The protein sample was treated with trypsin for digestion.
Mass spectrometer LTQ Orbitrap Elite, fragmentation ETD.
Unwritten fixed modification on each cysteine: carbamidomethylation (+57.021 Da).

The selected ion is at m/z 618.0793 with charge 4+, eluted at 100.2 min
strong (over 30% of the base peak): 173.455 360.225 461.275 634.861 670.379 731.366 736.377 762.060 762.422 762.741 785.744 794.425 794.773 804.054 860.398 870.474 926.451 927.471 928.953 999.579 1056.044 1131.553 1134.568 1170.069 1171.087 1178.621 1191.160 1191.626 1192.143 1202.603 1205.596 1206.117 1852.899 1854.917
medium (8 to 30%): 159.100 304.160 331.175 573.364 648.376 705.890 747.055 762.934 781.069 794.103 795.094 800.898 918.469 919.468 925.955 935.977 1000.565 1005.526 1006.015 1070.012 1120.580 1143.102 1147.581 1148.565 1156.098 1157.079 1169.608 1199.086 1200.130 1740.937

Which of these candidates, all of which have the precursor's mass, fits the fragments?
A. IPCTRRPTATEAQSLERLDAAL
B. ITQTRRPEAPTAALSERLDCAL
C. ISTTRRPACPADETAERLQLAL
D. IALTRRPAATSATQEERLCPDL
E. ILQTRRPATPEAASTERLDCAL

Answer: B

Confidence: almost certain
Fragment matches: {"y10+": 1147.581, "z6+": 731.366, "z7+": 860.398, "z10+": 1131.553, "z11+": 1202.603, "z14++": 736.377, "z15++": 800.898, "z17++": 927.471, "z18++": 1005.526, "z19++": 1056.044, "z20+++": 747.055, "c3+": 360.225, "c4+": 461.275, "c8+": 999.579, "c11++": 634.861, "c12++": 670.379, "c13++": 705.890, "c16++": 870.474, "c20+++": 762.060, "c21+++": 785.744}